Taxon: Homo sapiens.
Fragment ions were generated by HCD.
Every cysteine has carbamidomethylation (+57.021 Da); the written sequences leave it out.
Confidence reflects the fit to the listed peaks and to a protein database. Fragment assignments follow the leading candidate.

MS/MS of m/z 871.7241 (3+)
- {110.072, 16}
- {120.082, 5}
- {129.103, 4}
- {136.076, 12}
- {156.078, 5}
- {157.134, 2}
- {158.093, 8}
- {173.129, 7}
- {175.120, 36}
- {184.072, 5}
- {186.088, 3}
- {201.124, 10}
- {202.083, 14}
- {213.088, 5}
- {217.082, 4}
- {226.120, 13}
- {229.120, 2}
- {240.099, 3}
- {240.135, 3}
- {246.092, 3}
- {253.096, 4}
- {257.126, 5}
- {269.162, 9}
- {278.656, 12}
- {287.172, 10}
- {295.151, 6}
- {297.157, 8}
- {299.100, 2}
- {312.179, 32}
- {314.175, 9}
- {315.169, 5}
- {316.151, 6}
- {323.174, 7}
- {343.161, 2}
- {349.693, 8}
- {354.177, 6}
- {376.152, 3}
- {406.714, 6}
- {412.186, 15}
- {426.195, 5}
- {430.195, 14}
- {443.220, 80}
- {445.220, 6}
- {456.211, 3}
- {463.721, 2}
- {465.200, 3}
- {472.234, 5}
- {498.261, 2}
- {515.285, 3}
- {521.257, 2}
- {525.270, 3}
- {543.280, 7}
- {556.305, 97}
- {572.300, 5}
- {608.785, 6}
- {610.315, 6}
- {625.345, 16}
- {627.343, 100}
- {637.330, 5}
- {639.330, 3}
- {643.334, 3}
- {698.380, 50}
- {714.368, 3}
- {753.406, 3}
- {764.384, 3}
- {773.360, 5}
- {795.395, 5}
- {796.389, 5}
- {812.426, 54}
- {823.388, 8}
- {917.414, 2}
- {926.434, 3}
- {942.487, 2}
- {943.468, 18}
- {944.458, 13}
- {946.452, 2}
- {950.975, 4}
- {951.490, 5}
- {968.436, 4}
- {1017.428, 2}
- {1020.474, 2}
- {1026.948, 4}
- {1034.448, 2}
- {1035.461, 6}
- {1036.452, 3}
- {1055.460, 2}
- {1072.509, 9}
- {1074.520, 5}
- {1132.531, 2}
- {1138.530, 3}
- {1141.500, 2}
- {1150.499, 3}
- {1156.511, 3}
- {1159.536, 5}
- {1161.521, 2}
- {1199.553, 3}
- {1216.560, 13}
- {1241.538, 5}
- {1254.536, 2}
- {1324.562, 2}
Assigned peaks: y1 at 175.120, y2 at 312.179, y3 at 443.220, y4 at 556.305, y4^2 at 278.656, y5 at 627.343, y5^2 at 314.175, y6 at 698.380, y6^2 at 349.693, y7 at 812.426, y7^2 at 406.714, y8 at 943.468, y8^2 at 472.234, y9 at 1072.509, y10 at 1159.536, y11 at 1216.560, y11^2 at 608.785, y1-17 at 158.093, y2-17 at 295.151, y3-17 at 426.195, y5-17 at 610.315, y7-17 at 795.395, y8-17 at 926.434, y8-17^2 at 463.721, b3-18 at 240.135, int SL-28 at 173.129, int NA at 186.088, int SL at 201.124, int SE at 217.082, int LD at 229.120, int MN at 246.092, int NAA at 257.126, int GLGS at 315.169, int SLD at 316.151, int DIN at 343.161, imm(H) at 110.072
Hits:
#1 GSLDINDGHCGTGLGSEMNAALMHR	fairly high
Modified residues: only the fixed ones | Bond coverage: 11 of 24